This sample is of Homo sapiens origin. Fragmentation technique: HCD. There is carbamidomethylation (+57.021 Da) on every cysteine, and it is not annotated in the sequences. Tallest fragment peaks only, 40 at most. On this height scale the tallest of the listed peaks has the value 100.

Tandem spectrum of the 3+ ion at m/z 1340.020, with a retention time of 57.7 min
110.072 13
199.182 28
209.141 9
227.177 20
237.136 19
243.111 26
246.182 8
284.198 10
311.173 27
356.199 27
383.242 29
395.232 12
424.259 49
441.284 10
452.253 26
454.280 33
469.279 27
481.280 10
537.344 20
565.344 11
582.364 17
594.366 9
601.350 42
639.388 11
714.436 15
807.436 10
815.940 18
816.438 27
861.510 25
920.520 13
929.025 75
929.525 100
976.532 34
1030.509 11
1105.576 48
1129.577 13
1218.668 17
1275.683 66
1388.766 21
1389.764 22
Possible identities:
#1 PSEILYCTLNTPKIDMERLLGGQLGLEDFIFAHVK: 90%
Modifications: only the fixed ones | Molecular formula: C182H289N45O53S2 | Theoretical neutral mass: 4017.0744 Da | Source protein: PDZ domain-containing protein GIPC2 (GIPC2, Q8TF65) | Residues: 78-112 | Measured neutral mass: 4017.038 Da | Stretches of unproven order: P1-I14, D15-R18, L19-Q23, V34-K35
Explained peaks:
246.182: y2
383.242: y3
454.280: y4
601.350: y5
714.436: y6
861.510: y7
976.532: y8
1105.576: y9
1218.668: y10
1275.683: y11
1388.766: y12
929.025: y17++
815.940: b14++
920.520: y17-NH3++
1129.577: b19-NH3++
199.182: int(IL-CO)
209.141: int(HV-CO)
227.177: int(IL)
237.136: int(HV)
243.111: int(GGQ)
284.198: int(LLG)
110.072: imm. H
816.438: b14++ iso1
929.525: y17++ iso1
1389.764: y12 iso1